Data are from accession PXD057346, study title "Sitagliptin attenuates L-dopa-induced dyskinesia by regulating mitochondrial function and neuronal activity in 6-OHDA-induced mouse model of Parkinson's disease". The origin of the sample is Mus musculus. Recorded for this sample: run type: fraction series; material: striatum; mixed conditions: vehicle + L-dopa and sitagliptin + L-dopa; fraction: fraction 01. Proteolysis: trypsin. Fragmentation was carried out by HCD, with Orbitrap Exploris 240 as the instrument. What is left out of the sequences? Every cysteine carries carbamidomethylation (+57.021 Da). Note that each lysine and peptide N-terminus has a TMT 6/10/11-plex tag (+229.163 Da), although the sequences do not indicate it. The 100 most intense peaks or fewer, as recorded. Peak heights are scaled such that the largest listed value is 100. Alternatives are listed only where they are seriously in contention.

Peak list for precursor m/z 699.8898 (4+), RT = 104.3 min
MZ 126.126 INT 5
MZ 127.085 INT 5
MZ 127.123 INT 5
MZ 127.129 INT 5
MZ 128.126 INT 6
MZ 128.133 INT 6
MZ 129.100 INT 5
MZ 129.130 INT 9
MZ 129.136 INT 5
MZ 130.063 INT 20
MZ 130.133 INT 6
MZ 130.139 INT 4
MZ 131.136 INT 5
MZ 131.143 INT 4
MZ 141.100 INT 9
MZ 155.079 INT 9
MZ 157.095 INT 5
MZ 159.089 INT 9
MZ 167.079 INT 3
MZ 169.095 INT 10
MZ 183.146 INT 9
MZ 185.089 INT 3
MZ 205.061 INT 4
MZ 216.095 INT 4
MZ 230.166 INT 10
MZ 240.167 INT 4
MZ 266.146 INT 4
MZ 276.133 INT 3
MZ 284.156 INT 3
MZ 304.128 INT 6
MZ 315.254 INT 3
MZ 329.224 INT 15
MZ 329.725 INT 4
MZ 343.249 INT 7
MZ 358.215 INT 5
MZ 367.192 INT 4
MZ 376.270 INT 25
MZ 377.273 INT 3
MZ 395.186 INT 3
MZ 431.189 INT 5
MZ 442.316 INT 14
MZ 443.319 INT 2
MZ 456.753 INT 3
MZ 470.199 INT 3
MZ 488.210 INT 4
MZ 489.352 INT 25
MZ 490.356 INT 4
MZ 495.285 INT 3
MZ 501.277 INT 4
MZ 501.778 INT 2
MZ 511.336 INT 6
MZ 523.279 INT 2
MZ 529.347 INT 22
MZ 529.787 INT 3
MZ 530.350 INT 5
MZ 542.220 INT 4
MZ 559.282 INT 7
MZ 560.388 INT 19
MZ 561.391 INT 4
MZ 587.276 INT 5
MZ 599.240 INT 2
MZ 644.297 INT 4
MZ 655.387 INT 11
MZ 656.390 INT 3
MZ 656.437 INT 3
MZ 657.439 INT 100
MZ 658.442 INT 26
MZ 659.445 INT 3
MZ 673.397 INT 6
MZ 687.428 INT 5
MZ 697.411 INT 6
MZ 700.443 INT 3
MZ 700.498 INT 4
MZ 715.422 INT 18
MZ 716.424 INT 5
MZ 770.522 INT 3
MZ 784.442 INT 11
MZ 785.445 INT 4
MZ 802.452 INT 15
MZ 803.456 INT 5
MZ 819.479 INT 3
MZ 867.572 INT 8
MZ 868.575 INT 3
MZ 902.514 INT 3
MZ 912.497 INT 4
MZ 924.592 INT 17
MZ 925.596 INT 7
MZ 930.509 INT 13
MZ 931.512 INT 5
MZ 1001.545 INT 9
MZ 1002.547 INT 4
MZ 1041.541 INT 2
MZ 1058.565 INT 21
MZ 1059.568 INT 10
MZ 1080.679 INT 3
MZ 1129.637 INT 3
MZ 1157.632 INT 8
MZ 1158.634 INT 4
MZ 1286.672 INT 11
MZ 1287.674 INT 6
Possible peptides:
1) IVSWSQAGVEPSVM[Oxidation]GVGPIPAIK, 99%
Modified residues: oxidation on M14; Formula: C122[13C]8H212N28[15N]2O35S; Intensity explained: 85%; Precursor neutral mass: 2795.530 Da
Peaks accounted for:
126.126 reporter
127.085 internal-GP-CO
127.123 reporter
127.129 reporter
128.126 reporter
128.133 reporter
129.100 internal-GV-CO
129.130 reporter
129.136 reporter
130.133 reporter
130.139 reporter
131.136 reporter
131.143 reporter
141.100 internal-PA-CO
155.079 internal-GP
157.095 internal-GV
159.089 Imm-W
167.079 internal-PS-H2O
169.095 internal-PA
185.089 internal-PS
205.061 internal-M[Oxidation]G
216.095 internal-SQ
230.166 tag ion
266.146 internal-PSV-H2O
284.156 internal-PSV
304.128 internal-VM[Oxidation]G
315.254 a1
329.224 y4^2+
329.725 y4^2+ M+1
343.249 b1
376.270 y1
377.273 y1 M+1
431.189 internal-PSVM[Oxidation]
442.316 b2
443.319 b2 M+1
488.210 internal-PSVM[Oxidation]G
489.352 y2
490.356 y2 M+1
511.336 b3-H2O
529.347 b3
530.350 b3 M+1
560.388 y3
561.391 y3 M+1
587.276 internal-PSVM[Oxidation]GV
657.439 y4
658.442 y4 M+1
659.445 y4 M+2
687.428 a4
697.411 b4-H2O
715.422 b4
716.424 b4 M+1
770.522 y5
784.442 b5-H2O
785.445 b5-H2O M+1
802.452 b5
803.456 b5 M+1
867.572 y6
868.575 y6 M+1
902.514 a6
912.497 b6-H2O
924.592 y7
925.596 y7 M+1
930.509 b6
931.512 b6 M+1
1001.545 b7
1002.547 b7 M+1
1041.541 b8-NH3
1058.565 b8
1059.568 b8 M+1
1080.679 y9
1129.637 a9
1157.632 b9
1158.634 b9 M+1
1286.672 b10
1287.674 b10 M+1